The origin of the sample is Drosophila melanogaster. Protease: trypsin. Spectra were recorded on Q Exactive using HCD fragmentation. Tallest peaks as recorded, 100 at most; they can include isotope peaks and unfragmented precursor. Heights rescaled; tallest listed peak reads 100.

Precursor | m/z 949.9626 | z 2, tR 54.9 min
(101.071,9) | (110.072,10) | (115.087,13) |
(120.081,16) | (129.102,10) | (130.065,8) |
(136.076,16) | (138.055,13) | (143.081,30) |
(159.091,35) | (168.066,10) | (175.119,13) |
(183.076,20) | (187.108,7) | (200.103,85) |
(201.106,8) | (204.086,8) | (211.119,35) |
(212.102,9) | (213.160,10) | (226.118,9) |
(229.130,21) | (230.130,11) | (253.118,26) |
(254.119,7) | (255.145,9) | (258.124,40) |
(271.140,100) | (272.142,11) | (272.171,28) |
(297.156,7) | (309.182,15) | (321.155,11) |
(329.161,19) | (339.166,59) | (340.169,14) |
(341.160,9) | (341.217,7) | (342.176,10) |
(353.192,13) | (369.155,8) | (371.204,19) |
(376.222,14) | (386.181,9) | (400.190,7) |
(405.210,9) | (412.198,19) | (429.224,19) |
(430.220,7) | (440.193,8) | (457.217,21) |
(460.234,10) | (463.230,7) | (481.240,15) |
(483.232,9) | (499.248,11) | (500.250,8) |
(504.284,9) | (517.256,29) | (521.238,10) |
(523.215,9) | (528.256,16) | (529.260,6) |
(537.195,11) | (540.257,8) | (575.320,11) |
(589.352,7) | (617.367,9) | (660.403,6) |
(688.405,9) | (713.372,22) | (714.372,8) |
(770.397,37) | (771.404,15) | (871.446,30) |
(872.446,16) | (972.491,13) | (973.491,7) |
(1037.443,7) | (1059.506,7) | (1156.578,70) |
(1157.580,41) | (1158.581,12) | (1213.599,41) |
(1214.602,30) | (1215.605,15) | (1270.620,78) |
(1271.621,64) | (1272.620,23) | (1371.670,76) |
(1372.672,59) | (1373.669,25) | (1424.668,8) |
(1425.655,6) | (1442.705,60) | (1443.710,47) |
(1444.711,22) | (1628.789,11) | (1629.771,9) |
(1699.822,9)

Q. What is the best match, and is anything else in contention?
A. {"AQAWATGGPSTTGPVGGMPR": "99%"}

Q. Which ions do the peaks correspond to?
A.
175.119	y1
272.171	y2
460.234	y4
517.256	y5
713.372	y7
770.397	y8
871.446	y9
972.491	y10
1156.578	y12
1213.599	y13
1270.620	y14
1371.670	y15
1442.705	y16
1628.789	y17
1699.822	y18
200.103	b2
271.140	b3
457.217	b4
528.256	b5
255.145	y2-NH3
386.181	y3-NH3
183.076	b2-NH3
440.193	b4-NH3
429.224	a4
212.102	GGP internal
230.130	AW-CO internal
258.124	AW internal
329.161	AWA internal
101.071	imm Q
159.091	imm W
201.106	b2 13C
272.142	b3 13C
529.260	b5 13C
714.372	y7 13C
771.404	y8 13C
872.446	y9 13C
973.491	y10 13C
1157.580	y12 13C
1158.581	y12 13C2
1214.602	y13 13C
1215.605	y13 13C2
1271.621	y14 13C
1272.620	y14 13C2
1372.672	y15 13C
1373.669	y15 13C2
1443.710	y16 13C
1444.711	y16 13C2

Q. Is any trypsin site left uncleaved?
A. None present.

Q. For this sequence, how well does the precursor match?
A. The calculated value is m/z 949.9625, and the resulting error is +0.1 ppm.

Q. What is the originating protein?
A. Heterogeneous nuclear ribonucleoprotein 27C (Hrb27C, P48809), residues 339 to 358 (not unique: other genes encoding it, 1).

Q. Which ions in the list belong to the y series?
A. y1, y2, y4, y5, y7, y8, y9, y10, y12, y13, y14, y15, y16, y17 and y18.